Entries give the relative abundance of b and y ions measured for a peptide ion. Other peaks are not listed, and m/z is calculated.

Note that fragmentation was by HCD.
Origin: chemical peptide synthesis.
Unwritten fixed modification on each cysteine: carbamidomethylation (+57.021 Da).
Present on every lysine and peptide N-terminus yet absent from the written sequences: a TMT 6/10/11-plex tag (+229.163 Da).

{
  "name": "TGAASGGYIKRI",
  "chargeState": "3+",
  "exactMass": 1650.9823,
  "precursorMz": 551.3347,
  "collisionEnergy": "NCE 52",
  "peaks": [[288.203, 156, "y2+"], [323.234, 31, "y3++"], [331.218, 312, "b1+"], [388.239, 593, "b2+"], [459.276, 999, "b3+"], [530.314, 406, "b4+"], [617.346, 156, "b5+"], [645.461, 31, "y3+"], [674.367, 219, "b6+"], [731.389, 375, "b7+"], [894.452, 125, "b8+"], [1122.683, 31, "y8+"]]
}

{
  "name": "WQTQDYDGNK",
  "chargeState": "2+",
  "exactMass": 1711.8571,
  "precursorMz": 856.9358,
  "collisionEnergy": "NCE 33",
  "peaks": [[376.276, 280, "y1+"], [416.250, 450, "b1+"], [490.319, 80, "y2+"], [544.308, 370, "b2+"], [547.340, 999, "y3+"], [645.356, 170, "b3+"], [662.367, 210, "y4+"], [773.414, 120, "b4+"], [825.430, 460, "y5+"], [888.441, 539, "b5+"], [940.457, 170, "y6+"], [1051.505, 100, "b6+"], [1068.516, 120, "y7+"], [1166.532, 370, "b7+"], [1169.564, 150, "y8+"], [1223.553, 20, "b8+"], [1297.622, 100, "y9+"], [1337.596, 60, "b9+"]]
}

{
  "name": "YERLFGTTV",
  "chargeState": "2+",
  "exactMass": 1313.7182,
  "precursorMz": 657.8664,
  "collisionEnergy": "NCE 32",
  "peaks": [[118.086, 93, "y1+"], [219.134, 999, "y2+"], [393.234, 226, "b1+"], [396.234, 186, "b4++"], [461.753, 80, "y8++"], [469.768, 200, "b5++"], [498.279, 280, "b6++"], [522.276, 253, "b2+"], [548.803, 573, "b7++"], [599.327, 972, "b8++"], [637.356, 280, "y6+"], [678.377, 173, "b3+"], [793.457, 320, "y7+"], [922.499, 413, "y8+"]]
}